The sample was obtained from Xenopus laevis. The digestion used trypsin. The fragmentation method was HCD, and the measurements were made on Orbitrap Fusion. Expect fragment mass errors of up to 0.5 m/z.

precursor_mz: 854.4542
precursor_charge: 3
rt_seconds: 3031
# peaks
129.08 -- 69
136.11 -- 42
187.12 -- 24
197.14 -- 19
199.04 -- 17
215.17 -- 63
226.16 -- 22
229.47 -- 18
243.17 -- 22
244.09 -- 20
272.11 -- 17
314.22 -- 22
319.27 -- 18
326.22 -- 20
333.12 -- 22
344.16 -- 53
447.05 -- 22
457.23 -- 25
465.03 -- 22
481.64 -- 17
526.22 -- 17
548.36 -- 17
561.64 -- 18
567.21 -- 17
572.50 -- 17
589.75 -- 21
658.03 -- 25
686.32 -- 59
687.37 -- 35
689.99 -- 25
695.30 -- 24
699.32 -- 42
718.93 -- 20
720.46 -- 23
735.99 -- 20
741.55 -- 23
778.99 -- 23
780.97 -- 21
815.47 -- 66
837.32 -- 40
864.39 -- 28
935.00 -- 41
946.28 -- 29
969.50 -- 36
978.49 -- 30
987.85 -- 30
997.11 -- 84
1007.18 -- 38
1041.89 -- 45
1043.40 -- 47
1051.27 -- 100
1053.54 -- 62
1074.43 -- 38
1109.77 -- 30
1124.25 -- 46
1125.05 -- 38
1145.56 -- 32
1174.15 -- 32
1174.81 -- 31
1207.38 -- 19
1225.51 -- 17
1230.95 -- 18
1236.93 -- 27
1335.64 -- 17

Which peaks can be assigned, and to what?
129.08 y1-H2O | 136.11 Imm-Y | 187.12 a2 | 197.14 b2-H2O | 215.17 b2 | 326.22 b3-H2O | 344.16 b3 | 457.23 b4 | 465.03 y8²⁺ | 481.64 b8²⁺ | 686.32 y6 | 687.37 y6 13C | 699.32 y13²⁺ | 815.47 y7 | 864.39 y16²⁺ | 946.28 y17²⁺ | 1043.40 y9 | 1053.54 y19²⁺ | 1109.77 y20²⁺ | 1174.15 y21²⁺

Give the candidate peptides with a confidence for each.
LTELLTYKDSPGVTDLEASRPQK (0.98)